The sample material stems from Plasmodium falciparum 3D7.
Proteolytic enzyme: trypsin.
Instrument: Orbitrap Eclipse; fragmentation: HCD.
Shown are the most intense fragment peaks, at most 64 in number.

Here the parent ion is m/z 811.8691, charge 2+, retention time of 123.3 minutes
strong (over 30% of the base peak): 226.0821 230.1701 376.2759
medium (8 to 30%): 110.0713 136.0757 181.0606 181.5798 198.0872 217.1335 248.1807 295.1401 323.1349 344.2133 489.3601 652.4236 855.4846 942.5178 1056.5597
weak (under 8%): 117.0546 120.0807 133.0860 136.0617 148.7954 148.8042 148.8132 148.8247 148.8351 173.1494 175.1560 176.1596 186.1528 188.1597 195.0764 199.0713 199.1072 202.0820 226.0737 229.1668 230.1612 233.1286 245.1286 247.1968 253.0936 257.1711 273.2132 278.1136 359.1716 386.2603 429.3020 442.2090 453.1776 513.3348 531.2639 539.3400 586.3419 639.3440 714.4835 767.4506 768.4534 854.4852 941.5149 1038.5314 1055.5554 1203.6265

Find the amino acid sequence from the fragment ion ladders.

The precursor at m/z 811.8691, charge 2+, has a neutral mass of 1621.724 Da.

y series | from C-terminus | start H2O + H+ (19.018):
y1 376.2759: +357.2581 = K(+229.16)
y2 489.3601: +113.0842 = L/I
y3 652.4236: +163.0635 = Y
y4 767.4506: +115.0270 = D
y5 854.4852: +87.0346 = S
y6 941.5149: +87.0297 = S
y7 1055.5554: +114.0405 = N
The gap from the last y ion to the whole peptide (MH+) is 567.18, which corresponds to a gap, left open

Putting the steps together: {567.18}NSSDYLK[TMT6plex]. This is not a full sequence. Read L as L or I.

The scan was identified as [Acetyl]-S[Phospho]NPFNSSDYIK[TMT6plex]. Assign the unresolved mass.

- [Acetyl]-S[Phospho]NPF: calculated 567.173, observed 567.18
Total: 1621.723 Da calculated, 1621.724 Da from the precursor.

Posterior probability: 99%
Explained peaks:
230.1701 → intact tag
376.2759 → y1
226.0821 → b2-H3PO4
489.3601 → y2
652.4236 → y3
323.1349 → b3-H3PO4
136.0757 → imm. Y
120.0807 → imm. F
359.1716 → NPF internal
767.4506 → y4
1055.5554 → y7
941.5149 → y6
854.4852 → y5
1038.5314 → y7-NH3